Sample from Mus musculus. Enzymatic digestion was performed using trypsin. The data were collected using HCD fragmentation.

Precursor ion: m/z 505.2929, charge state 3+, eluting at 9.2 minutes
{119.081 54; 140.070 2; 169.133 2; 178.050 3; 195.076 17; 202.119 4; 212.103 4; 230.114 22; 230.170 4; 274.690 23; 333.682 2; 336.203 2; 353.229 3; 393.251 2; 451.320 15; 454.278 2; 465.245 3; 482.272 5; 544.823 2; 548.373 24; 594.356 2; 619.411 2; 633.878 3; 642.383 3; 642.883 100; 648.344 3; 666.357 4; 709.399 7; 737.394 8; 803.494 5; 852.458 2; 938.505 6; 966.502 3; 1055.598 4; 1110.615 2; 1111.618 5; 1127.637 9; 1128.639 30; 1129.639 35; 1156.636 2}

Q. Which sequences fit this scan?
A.
1. TQPVREPSAPK[+304.2071] (confidence 0.99)

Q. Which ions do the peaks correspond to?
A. 202.12: a2; 212.10: b2-H2O; 230.11: b2; 274.69: y2^2+; 353.23: PVR internal; 451.32: y1; 482.27: PVRE internal; 544.82: y7^2+; 548.37: y2; 594.36: y8^2+; 619.41: y3; 633.88: y9-H2O^2+; 642.88: y9^2+; 666.36: PVREPS internal; 803.49: y5; 938.51: a9; 966.50: b9

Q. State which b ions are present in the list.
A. b2 and b9.

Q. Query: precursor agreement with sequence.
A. m/z (calc) = 505.2934; error = -1.1 ppm.

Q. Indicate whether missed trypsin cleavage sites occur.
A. The count is 1, after R5.

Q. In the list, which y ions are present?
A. y1, y2, y3, y5, y7, y8 and y9.